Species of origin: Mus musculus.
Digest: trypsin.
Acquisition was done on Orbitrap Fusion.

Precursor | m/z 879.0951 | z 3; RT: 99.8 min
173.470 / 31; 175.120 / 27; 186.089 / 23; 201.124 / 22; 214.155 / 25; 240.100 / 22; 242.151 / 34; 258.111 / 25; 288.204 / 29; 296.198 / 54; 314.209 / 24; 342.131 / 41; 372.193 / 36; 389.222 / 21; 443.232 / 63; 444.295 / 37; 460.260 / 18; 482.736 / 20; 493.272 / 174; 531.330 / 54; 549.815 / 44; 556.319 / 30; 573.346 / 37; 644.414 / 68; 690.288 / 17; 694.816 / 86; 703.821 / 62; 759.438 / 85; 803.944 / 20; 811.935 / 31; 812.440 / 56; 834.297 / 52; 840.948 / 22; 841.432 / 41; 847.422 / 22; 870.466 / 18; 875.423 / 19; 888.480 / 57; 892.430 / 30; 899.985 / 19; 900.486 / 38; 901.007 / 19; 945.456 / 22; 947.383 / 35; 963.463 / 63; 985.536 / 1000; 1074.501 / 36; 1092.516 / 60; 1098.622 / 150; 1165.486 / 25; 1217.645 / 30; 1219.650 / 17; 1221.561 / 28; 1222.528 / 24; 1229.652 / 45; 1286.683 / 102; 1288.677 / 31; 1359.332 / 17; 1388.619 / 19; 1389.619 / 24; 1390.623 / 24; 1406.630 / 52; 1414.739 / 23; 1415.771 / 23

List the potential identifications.
  QLFALSC(cm)AAEEQGMLPEDLSGVIR - almost certain

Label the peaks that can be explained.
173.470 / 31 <none>; 175.120 / 27 <y1>; 186.089 / 23 <int(QG)>; 201.124 / 22 <int(LS)>; 214.155 / 25 <a2>; 240.100 / 22 <int(EQ-H2O)>; 242.151 / 34 <b2>; 258.111 / 25 <int(EQ)>; 288.204 / 29 <y2>; 296.198 / 54 <none>; 314.209 / 24 <none>; 342.131 / 41 <int(PED)>; 372.193 / 36 <b3-NH3>; 389.222 / 21 <b3>; 443.232 / 63 <b4-NH3>; 444.295 / 37 <y4>; 460.260 / 18 <b4>; 482.736 / 20 <none>; 493.272 / 174 <y9 2+>; 531.330 / 54 <y5>; 549.815 / 44 <y10 2+>; 556.319 / 30 <b5-NH3>; 573.346 / 37 <b5>; 644.414 / 68 <y6>; 690.288 / 17 <none>; 694.816 / 86 <none>; 703.821 / 62 <none>; 759.438 / 85 <y7>; 803.944 / 20 <none>; 811.935 / 31 <none>; 812.440 / 56 <none>; 834.297 / 52 <none>; 840.948 / 22 <none>; 841.432 / 41 <none>; 847.422 / 22 <none>; 870.466 / 18 <y8-H2O>; 875.423 / 19 <none>; 888.480 / 57 <y8>; 892.430 / 30 <b8>; 899.985 / 19 <none>; 900.486 / 38 <none>; 901.007 / 19 <none>; 945.456 / 22 <b9-H2O>; 947.383 / 35 <none>; 963.463 / 63 <b9>; 985.536 / 1000 <y9>; 1074.501 / 36 <b10-H2O>; 1092.516 / 60 <b10>; 1098.622 / 150 <y10>; 1165.486 / 25 <none>; 1217.645 / 30 <none>; 1219.650 / 17 <none>; 1221.561 / 28 <b11>; 1222.528 / 24 <none>; 1229.652 / 45 <y11>; 1286.683 / 102 <y12>; 1288.677 / 31 <none>; 1359.332 / 17 <none>; 1388.619 / 19 <b13-H2O>; 1389.619 / 24 <b13-NH3>; 1390.623 / 24 <b13-NH3 isotope>; 1406.630 / 52 <b13>; 1414.739 / 23 <y13>; 1415.771 / 23 <none>

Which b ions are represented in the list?
b2, b3, b4, b5, b8, b9, b10, b11 and b13.

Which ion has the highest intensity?
The identity of the m/z 985.536 peak is y9: the last 9 residues (PEDLSGVIR), charge 1+.